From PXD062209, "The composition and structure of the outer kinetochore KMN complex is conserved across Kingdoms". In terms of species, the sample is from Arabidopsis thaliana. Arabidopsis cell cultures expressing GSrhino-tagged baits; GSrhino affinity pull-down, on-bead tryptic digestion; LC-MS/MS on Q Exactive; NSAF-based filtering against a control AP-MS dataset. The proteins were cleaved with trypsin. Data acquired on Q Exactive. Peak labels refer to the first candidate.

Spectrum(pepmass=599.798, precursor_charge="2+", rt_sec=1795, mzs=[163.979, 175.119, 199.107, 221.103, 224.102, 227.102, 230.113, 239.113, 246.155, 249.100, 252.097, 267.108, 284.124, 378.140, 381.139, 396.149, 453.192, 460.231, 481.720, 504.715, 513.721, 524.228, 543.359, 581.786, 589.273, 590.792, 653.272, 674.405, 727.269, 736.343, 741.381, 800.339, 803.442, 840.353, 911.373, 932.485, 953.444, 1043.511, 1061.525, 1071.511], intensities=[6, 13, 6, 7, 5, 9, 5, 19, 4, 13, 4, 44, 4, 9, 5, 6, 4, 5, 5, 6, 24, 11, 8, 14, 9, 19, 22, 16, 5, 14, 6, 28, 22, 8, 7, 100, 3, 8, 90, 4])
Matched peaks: 175.119 (y(1) +R); 246.155 (y(2) +A); 543.359 (y(5) +ALL); 674.405 (y(6) +M); 803.442 (y(7) +E); 932.485 (y(8) +E); 1061.525 (y(9) +E); 267.108 (b(2) +HE); 396.149 (b(3) +E); 727.269 (b(6) +EMA); 840.353 (b(7) +L); 953.444 (b(8) +L); 1043.511 (y(9)-H2O); 249.100 (b(2)-H2O); 378.140 (b(3)-H2O); 239.113 (a(2)); 590.792 (p-H2O²⁺)
Peptide call: HEEEMALLAR (99%)
PTMs: none
Elemental formula: C50H83N15O17S
Calculated monoisotopic mass: 1197.5812 Da
Intensity explained: 65%
Precursor neutral mass: 1197.581 Da
Order taken from the database: none